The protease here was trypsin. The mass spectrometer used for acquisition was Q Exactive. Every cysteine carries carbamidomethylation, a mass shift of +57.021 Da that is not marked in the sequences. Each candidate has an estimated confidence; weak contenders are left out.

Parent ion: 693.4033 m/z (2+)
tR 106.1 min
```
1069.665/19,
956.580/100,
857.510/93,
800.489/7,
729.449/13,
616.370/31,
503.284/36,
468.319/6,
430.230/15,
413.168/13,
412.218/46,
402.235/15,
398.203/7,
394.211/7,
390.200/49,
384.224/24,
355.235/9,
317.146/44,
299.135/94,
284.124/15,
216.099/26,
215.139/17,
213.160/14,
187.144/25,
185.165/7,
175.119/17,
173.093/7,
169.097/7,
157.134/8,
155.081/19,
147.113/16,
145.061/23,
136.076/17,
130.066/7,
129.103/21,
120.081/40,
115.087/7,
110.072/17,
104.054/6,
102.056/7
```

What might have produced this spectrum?
SGATIVGALLLGADK [99%]

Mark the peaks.
129.10 = y1-H2O, 145.06 = b2, 147.11 = y1, 155.08 = int. AT-H2O, 173.09 = int. AT, 185.17 = int. IV-CO, 187.14 = int. TI-CO, 213.16 = int. IV, 215.14 = int. TI, 216.10 = b3, 299.14 = b4-H2O, 317.15 = b4, 355.24 = int. GALL, 390.20 = y4, 402.24 = a5, 412.22 = b5-H2O, 430.23 = b5, 503.28 = y5, 616.37 = y6, 729.45 = y7, 800.49 = y8, 857.51 = y9, 956.58 = y10, 1069.67 = y11

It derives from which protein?
Undecaprenyl-diphosphatase (uppP, A1AZA9), residues 166 to 180.

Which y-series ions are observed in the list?
y1, y4, y5, y6, y7, y8, y9, y10 and y11.

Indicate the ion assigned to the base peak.
m/z 956.580 is assigned as y10, that is, the last 10 residues (VGALLLGADK), charge 1+.